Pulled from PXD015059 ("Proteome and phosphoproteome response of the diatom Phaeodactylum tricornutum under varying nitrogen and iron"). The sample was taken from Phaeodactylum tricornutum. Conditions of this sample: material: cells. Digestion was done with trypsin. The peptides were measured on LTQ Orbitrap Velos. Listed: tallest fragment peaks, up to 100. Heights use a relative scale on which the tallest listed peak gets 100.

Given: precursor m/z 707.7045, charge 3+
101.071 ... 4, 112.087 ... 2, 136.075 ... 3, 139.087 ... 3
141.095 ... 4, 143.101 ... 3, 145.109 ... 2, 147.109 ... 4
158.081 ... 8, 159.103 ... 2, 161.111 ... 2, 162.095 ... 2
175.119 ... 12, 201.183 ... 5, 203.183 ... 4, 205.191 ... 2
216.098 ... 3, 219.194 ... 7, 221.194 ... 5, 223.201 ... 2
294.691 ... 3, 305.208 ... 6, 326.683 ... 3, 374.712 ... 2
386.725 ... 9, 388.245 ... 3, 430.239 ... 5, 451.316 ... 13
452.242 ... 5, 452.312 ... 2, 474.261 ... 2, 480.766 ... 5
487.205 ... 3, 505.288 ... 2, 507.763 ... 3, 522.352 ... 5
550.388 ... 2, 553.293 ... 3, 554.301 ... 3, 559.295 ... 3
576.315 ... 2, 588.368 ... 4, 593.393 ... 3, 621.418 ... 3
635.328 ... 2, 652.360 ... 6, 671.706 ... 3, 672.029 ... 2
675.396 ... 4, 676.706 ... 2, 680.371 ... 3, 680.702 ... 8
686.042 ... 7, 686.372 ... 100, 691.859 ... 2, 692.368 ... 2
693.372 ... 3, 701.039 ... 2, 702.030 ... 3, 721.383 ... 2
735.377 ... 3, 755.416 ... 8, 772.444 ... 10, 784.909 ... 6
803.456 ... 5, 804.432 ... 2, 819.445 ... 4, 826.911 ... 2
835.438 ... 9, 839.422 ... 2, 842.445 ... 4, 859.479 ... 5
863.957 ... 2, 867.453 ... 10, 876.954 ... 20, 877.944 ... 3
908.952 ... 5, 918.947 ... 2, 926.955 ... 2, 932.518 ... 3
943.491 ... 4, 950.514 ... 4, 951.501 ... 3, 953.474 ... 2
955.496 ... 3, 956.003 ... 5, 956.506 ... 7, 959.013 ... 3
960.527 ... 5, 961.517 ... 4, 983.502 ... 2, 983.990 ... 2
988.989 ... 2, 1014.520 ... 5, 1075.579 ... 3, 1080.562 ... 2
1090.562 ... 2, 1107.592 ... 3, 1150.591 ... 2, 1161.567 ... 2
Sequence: [iTRAQ8plex]-M[Oxidation]TVSQFFTSPVASSRR, probability 0.99
Modifications: an iTRAQ 8-plex tag on the N-terminus and oxidation on M1 | Elemental formula: C85[13C]7H149N26[15N]O28S | Monoisotopic mass: 2120.0991 Da | Precursor error: -3.5 ppm | Explained intensity: 52% | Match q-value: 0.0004 | Protein's organism: Phaeodactylum tricornutum | Residues whose order the peaks leave open: S13-R15
What each peak is: 101.071 [imm(Q)] | 112.087 [imm(R-NH3)] | 175.119 [y1] | 386.725 [y7++] | 430.239 [y8++] | 452.242 [b1] | 480.766 [y9++] | 505.288 [y4] | 553.293 [b2] | 554.301 [y10++] | 559.295 [y5-NH3] | 576.315 [y5] | 588.368 [b3-CH4SO] | 652.360 [b3] | 675.396 [y6] | 686.372 [precursor-CH4SO+++] | 691.859 [y12++] | 702.030 [precursor-NH3+++] | 721.383 [b4-H2O] | 735.377 [y13++] | 755.416 [y7-NH3] | 772.444 [y7] | 784.909 [y14++] | 803.456 [b5-CH4SO] | 826.911 [y15-NH3++] | 835.438 [y15++] | 842.445 [y8-NH3] | 859.479 [y8] | 867.453 [b5] | 943.491 [y9-NH3] | 960.527 [y9] | 1014.520 [b6] | 1090.562 [y10-NH3] | 1107.592 [y10]